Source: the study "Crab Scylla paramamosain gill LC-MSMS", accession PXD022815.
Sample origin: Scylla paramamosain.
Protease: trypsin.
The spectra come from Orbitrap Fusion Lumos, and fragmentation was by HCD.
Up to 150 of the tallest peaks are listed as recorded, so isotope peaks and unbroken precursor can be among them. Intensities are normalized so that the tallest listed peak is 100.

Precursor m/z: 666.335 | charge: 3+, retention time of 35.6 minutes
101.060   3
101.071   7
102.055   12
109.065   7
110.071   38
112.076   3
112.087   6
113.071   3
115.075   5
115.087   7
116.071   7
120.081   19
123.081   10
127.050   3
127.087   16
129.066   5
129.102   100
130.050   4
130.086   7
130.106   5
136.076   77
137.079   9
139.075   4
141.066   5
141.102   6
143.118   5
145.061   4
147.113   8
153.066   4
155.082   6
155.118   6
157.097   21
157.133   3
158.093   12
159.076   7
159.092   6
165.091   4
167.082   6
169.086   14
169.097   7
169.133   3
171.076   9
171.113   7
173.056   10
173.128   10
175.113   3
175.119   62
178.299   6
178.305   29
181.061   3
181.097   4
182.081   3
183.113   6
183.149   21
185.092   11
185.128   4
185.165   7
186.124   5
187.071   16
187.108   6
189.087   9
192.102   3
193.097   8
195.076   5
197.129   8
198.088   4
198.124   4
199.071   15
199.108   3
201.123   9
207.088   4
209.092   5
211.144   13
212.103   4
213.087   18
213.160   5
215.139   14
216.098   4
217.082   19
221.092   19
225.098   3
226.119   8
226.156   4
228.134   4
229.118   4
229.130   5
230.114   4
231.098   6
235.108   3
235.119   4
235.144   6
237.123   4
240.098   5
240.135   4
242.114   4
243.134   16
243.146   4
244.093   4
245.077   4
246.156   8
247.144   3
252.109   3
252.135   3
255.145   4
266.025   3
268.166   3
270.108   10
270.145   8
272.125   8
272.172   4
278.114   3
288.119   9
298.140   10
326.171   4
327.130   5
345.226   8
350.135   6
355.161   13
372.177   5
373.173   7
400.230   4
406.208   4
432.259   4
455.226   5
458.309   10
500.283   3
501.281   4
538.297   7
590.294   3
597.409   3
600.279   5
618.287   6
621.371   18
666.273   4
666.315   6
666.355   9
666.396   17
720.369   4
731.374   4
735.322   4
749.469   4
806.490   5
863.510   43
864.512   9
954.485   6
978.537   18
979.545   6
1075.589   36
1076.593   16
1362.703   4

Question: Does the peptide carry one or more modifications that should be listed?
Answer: Modifications to report: none.

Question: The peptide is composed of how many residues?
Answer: The peptide is 19 residues long.

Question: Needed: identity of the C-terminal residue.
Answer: Arginine, i.e. R.

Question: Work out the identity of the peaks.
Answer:
- y1, 175.119
- y2, 246.156
- y3, 345.226
- y4, 458.309
- y5, 621.371
- y6, 749.469
- y7, 806.490
- y8, 863.510
- y8(2+), 432.259
- y9, 978.537
- y10, 1075.589
- y10(2+), 538.297
- y13, 1362.703
- b2, 157.097
- b3, 272.125
- b4, 373.173
- y1-NH3, 158.093
- y2-NH3, 229.130
- b4-H2O, 355.161
- a2, 129.102
- VA-CO internal, 143.118
- DG-CO internal, 145.061
- GE-CO internal, 159.076
- VA internal, 171.113
- DG internal, 173.056
- TV-CO internal, 173.128
- TP-H2O internal, 181.097
- TV-H2O internal, 183.113
- PD-CO internal, 185.092
- IV-CO internal, 185.165
- GK internal, 186.124
- GE internal, 187.071
- DT-CO internal, 189.087
- YG-CO internal, 193.097
- DT-H2O internal, 199.071
- TP internal, 199.108
- TV internal, 201.123
- PD internal, 213.087
- IV internal, 213.160
- DT internal, 217.082
- YG internal, 221.092
- ET internal, 231.098
- GGK internal, 243.146
- PDG internal, 270.108
- GET internal, 288.119
- PDGG internal, 327.130
- YGE internal, 350.135
- GGKY internal, 406.208
- PDGGK internal, 455.226
- PDGGKY internal, 618.287
- Imm-E, 102.055
- Imm-R-NH3, 112.087
- Imm-Y, 136.076
- a2+i, 130.106
- Imm-Y+i, 137.079
- y8+i, 864.512
- y9+i, 979.545
- y10+i, 1076.593

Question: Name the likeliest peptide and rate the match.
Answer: GVDTVYGETPDGGKYIVAR
ID confidence: very strong
Could also be: none in contention